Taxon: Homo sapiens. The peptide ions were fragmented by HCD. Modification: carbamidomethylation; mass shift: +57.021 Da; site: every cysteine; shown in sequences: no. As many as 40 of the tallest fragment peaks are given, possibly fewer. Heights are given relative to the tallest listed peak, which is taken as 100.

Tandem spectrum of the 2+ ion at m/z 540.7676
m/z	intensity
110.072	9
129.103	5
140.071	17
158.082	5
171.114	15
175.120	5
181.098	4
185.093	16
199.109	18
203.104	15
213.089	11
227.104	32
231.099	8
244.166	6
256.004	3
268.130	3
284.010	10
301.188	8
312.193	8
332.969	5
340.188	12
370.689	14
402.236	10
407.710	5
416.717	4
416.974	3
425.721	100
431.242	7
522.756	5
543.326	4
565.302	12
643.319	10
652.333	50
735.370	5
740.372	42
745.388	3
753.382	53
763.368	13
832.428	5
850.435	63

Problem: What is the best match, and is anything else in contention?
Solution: ETPTSYTGPK
Confidence: 99%
Next best: -

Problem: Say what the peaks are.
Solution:
- 244.17: y2
- 301.19: y3
- 402.24: y4
- 565.30: y5
- 652.33: y6
- 753.38: y7
- 850.44: y8
- 425.72: y8^2+
- 231.10: b2
- 129.10: y1-18
- 735.37: y7-18
- 832.43: y8-18
- 416.72: y8-18^2+
- 213.09: b2-18
- 203.10: a2
- 171.11: int(TP-28)
- 181.10: int(TP-18)
- 199.11: int(TP)

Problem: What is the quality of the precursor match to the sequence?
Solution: That is an error of +6.6 ppm, since the calculated m/z is 540.7640.

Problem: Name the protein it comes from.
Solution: MAM domain-containing protein 2 (MAMDC2, Q7Z304), residues 534 to 543.

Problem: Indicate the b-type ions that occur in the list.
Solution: b2.

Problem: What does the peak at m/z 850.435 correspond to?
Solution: m/z 850.435 is identified as y8, representing the last 8 residues (PTSYTGPK), charge 1+.